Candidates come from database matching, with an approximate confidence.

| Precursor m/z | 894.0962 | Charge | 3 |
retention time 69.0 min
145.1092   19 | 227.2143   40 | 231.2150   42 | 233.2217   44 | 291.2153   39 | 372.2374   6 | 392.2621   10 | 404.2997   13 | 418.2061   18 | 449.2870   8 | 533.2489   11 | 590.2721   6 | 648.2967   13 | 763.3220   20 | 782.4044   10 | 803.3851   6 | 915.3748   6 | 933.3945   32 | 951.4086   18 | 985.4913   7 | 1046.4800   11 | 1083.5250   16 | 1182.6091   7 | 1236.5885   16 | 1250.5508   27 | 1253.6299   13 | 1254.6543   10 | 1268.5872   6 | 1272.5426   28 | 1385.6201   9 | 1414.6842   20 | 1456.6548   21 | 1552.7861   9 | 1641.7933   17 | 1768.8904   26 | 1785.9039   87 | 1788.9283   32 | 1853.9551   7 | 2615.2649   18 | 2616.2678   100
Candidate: (itraq4)-SGETEDSTIADLAVATNC(cam)M(ox)QIK(itraq4) and a sodium ion in place of a proton (+21.982 Da), position not fixed by the fragments
Confidence in the match: toss-up
Neutral mass: 2679.267 Da
Assigned peaks: 291.2153 = y1, 933.3945 = b8-H2O, 1272.5426 = b11, 1456.6548 = b13, 763.3220 = b6, 145.1092 = whole tag, 951.4086 = b8, 418.2061 = b3, 404.2997 = y2, 648.2967 = b5, 1046.4800 = b9-H2O, 1552.7861 = y13-CH4SO, 1385.6201 = b12, 1853.9551 = y16-CH4SO

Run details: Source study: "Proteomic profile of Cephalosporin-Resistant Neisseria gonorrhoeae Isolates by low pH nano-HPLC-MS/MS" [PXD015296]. The origin of the sample is Neisseria gonorrhoeae. Digestion was done with trypsin. MS/MS acquired on Q Exactive.